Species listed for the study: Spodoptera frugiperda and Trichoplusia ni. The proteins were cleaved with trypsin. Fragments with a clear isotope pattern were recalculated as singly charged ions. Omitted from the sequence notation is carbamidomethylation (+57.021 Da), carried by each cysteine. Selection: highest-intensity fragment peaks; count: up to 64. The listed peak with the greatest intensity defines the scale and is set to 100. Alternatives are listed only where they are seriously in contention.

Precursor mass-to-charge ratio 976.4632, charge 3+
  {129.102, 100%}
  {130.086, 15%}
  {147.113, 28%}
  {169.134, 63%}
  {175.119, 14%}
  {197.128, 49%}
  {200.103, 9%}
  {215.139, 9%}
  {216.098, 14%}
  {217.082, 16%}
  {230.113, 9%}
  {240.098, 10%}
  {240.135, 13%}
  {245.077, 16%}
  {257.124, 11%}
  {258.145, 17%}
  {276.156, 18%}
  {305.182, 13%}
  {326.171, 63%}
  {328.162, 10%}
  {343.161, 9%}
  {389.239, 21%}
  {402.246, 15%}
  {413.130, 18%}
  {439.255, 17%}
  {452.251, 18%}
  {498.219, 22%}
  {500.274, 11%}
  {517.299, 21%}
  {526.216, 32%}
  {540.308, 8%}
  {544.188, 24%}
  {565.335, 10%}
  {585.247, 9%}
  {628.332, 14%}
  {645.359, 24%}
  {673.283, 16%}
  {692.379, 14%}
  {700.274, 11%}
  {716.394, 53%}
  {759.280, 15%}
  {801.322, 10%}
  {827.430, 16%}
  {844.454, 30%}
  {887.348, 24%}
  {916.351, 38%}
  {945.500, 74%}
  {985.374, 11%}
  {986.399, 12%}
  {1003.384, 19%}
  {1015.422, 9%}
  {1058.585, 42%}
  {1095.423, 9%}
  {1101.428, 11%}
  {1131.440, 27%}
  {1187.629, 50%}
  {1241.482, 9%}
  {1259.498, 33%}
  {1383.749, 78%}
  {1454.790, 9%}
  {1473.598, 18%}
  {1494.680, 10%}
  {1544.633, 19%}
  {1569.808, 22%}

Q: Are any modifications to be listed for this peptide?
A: No, there is none to report.

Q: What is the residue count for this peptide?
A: A total of 26 residues.

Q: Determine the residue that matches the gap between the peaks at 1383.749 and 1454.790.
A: Observed difference: 71.041. Matching residue: alanine (A). Residue mass: 71.037.

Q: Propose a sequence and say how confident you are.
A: DEKPDDTDSQQVDAPVELTQAQQLEK
Probability: 99%

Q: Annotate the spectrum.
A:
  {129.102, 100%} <y1-H2O>
  {130.086, 15%} <y1-NH3>
  {147.113, 28%} <y1>
  {169.134, 63%} <internal-PV-CO>
  {175.119, 14%} <none>
  {197.128, 49%} <internal-PV>
  {200.103, 9%} <internal-QA>
  {215.139, 9%} <internal-LT>
  {216.098, 14%} <internal-SQ>
  {217.082, 16%} <a2>
  {230.113, 9%} <internal-TQ>
  {240.098, 10%} <none>
  {240.135, 13%} <none>
  {245.077, 16%} <b2>
  {257.124, 11%} <internal-QQ>
  {258.145, 17%} <y2-H2O>
  {276.156, 18%} <y2>
  {305.182, 13%} <none>
  {326.171, 63%} <internal-PVE>
  {328.162, 10%} <internal-QAQ>
  {343.161, 9%} <internal-QVD>
  {389.239, 21%} <y3>
  {402.246, 15%} <none>
  {413.130, 18%} <none>
  {439.255, 17%} <internal-PVEL>
  {452.251, 18%} <none>
  {498.219, 22%} <none>
  {500.274, 11%} <y4-NH3>
  {517.299, 21%} <y4>
  {526.216, 32%} <none>
  {540.308, 8%} <none>
  {544.188, 24%} <internal-PDDTD>
  {565.335, 10%} <none>
  {585.247, 9%} <b5>
  {628.332, 14%} <y5-NH3>
  {645.359, 24%} <y5>
  {673.283, 16%} <none>
  {692.379, 14%} <y12++>
  {700.274, 11%} <b6>
  {716.394, 53%} <y6>
  {759.280, 15%} <none>
  {801.322, 10%} <b7>
  {827.430, 16%} <y7-NH3>
  {844.454, 30%} <y7>
  {887.348, 24%} <none>
  {916.351, 38%} <b8>
  {945.500, 74%} <y8>
  {985.374, 11%} <b9-H2O>
  {986.399, 12%} <none>
  {1003.384, 19%} <b9>
  {1015.422, 9%} <none>
  {1058.585, 42%} <y9>
  {1095.423, 9%} <none>
  {1101.428, 11%} <none>
  {1131.440, 27%} <b10>
  {1187.629, 50%} <y10>
  {1241.482, 9%} <b11-H2O>
  {1259.498, 33%} <b11>
  {1383.749, 78%} <y12>
  {1454.790, 9%} <y13>
  {1473.598, 18%} <b13>
  {1494.680, 10%} <none>
  {1544.633, 19%} <b14>
  {1569.808, 22%} <y14>

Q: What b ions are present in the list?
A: b2, b5, b6, b7, b8, b9, b10, b11, b13 and b14.

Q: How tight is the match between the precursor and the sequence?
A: The calculated m/z is 976.4633, so the error is -0.1 ppm.